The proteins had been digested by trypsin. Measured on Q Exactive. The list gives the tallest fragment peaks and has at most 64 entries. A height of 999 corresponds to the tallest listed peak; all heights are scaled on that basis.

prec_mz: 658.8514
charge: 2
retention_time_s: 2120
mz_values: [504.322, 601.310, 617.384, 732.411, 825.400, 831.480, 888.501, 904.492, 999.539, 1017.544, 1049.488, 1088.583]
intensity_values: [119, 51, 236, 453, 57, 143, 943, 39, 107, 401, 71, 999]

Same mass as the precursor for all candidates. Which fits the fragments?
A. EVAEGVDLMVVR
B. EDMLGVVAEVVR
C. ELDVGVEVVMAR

Which one? A, EVAEGVDLMVVR. b and y ions with a match: 6 for A, 0 for B and 0 for C.

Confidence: 99%
Explained peaks:
- y5, 617.384
- y6, 732.411
- y7, 831.480
- y8, 888.501
- y9-H2O, 999.539
- y9, 1017.544
- y10, 1088.583